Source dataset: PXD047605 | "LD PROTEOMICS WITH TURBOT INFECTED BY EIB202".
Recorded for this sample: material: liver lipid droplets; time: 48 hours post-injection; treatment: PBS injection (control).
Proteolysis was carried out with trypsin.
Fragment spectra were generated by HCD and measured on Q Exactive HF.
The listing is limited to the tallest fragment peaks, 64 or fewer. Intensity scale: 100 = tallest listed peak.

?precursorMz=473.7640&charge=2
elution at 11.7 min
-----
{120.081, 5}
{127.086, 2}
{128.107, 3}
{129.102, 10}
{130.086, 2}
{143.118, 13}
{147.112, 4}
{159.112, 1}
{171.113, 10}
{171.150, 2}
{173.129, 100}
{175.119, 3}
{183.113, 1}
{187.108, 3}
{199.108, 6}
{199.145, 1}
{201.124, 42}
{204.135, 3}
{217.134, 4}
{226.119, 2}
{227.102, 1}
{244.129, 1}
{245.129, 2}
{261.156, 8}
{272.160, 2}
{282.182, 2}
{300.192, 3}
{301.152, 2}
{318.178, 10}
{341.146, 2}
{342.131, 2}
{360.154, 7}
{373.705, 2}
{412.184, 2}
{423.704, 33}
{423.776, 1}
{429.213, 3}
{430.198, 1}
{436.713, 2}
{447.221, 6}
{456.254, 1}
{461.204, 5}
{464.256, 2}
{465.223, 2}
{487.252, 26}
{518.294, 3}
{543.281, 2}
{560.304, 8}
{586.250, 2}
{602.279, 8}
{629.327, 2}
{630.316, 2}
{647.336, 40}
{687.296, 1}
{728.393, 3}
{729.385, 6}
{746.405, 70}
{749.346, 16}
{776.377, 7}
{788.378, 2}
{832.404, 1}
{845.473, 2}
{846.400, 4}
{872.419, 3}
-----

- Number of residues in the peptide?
  The peptide is 9 residues long.

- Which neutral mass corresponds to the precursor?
  The neutral mass is 945.513 Da, from (m/z − 1.00728) × 2.

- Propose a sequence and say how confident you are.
  TVVSLENGK
Match confidence: firm

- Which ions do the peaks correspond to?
  * 129.10 = y(1)-H2O
* 130.09 = y(1)-NH3
* 147.11 = y(1)
* 171.15 = int(VV-CO)
* 173.13 = a(2)
* 183.11 = b(2)-H2O
* 187.11 = y(2)-NH3
* 199.15 = int(VV)
* 201.12 = b(2)
* 204.14 = y(2)
* 282.18 = b(3)-H2O
* 300.19 = b(3)
* 301.15 = y(3)-NH3
* 318.18 = y(3)
* 373.71 = y(7)^2
* 429.21 = y(4)-H2O
* 430.20 = y(4)-NH3
* 447.22 = y(4)
* 543.28 = y(5)-NH3
* 560.30 = y(5)
* 629.33 = y(6)-H2O
* 630.32 = y(6)-NH3
* 647.34 = y(6)
* 728.39 = y(7)-H2O
* 729.39 = y(7)-NH3
* 746.41 = y(7)
* 845.47 = y(8)

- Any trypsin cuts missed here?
  Count: 0.

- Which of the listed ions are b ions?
  b2 and b3.